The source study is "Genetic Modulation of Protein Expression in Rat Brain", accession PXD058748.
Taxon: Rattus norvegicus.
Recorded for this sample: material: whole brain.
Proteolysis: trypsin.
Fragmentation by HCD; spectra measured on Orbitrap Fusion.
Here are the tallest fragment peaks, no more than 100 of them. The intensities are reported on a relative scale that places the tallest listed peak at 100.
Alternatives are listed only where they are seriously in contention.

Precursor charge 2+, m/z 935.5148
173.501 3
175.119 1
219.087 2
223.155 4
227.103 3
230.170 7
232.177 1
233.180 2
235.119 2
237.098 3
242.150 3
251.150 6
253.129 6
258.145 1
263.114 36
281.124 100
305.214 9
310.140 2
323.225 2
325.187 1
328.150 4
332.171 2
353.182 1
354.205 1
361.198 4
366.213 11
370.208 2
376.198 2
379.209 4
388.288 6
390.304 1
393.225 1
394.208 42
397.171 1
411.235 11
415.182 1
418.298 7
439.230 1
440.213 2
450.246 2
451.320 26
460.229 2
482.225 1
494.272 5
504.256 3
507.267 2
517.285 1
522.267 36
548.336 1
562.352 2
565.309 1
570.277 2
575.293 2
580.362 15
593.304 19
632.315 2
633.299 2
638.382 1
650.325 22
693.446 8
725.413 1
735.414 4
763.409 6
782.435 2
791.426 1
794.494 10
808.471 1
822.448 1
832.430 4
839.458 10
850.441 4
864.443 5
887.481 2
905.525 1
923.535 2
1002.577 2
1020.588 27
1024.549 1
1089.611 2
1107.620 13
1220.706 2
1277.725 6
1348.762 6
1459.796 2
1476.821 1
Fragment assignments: y1 +K(+304.21) = 451.320, y2 +E = 580.362, y3 +L = 693.446, y4 +T = 794.494, y5 +E = 923.535, y6 +P = 1020.588, y7 +S = 1107.620, y8 +L = 1220.706, y9 +G = 1277.725, y10 +A = 1348.762, y11 +Q = 1476.821, b2 +(+42.01)-TH = 281.124, b3 +L = 394.208, b4 +Q = 522.267, b5 +A = 593.304, b6 +G = 650.325, b7 +L = 763.409, b8 +S = 850.441, y2-H2O = 562.352, y5-H2O = 905.525, y6-H2O = 1002.577, y7-H2O = 1089.611, y11-NH3 = 1459.796, b2-H2O = 263.114, b3-H2O = 376.198, b4-H2O = 504.256, b5-H2O = 575.293, b6-H2O = 632.315, b6-NH3 = 633.299, b8-H2O = 832.430, a2 = 253.129, a3 = 366.213, a4 = 494.272, a5 = 565.309, a7 = 735.414, a8 = 822.448, HL-CO internal = 223.155, PE internal = 227.103, LQ internal = 242.150, HL internal = 251.150, GLS internal = 258.145, PET-H2O internal = 310.140, PET internal = 328.150, LQAG internal = 370.208, HLQ internal = 379.209, SPET internal = 415.182, HLQA internal = 450.246, PETLE internal = 570.277, tag ion = 305.214
Proposed peptide: (+42.01)-THLQAGLSPETLEK(+304.21), very high
Mods: acetylation on the N-terminus and a TMTpro tag on K14 | Molecular formula: C76[13C]7H137N19[15N]2O27 | Precursor error: -1.0 ppm | Intensity explained: 83% | Bond coverage: 12 of 13